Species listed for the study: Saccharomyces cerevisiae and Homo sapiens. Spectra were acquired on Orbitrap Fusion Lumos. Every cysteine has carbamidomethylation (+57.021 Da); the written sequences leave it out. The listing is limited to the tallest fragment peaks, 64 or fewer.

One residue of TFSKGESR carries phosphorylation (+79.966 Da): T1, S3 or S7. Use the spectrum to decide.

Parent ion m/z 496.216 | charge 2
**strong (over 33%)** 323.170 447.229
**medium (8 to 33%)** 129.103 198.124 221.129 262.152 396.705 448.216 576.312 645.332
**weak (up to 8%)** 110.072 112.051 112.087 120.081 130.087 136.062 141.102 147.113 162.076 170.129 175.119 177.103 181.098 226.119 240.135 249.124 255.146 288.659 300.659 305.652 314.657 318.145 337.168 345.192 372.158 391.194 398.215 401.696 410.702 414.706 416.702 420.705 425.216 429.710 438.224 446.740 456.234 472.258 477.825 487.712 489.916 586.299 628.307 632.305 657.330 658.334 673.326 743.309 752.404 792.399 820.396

The modification is located at S3, i.e. TFS(ph)KGESR. For b2 at 249.124, y6++ at 372.158 and y6 at 743.309, S3 gives a match and placement on T1 gives none. With the modification on S3 there is a fit to y2 at 262.152, y4 at 448.216 and y5 at 576.312; with it on S7 there is not.

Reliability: confident, 99%
Annotation: 112.087 (immonium R-NH3), 120.081 (immonium F), 175.119 (y1), 221.129 (a2), 249.124 (b2), 262.152 (y2), 288.659 (y5++), 318.145 (b3-H3PO4), 323.170 (y6-H3PO4++), 372.158 (y6++), 391.194 (y3), 396.705 (y7-H3PO4++), 447.229 (precursor-H3PO4++), 448.216 (y4), 576.312 (y5), 632.305 (b6-H3PO4), 645.332 (y6-H3PO4), 743.309 (y6), 792.399 (y7-H3PO4)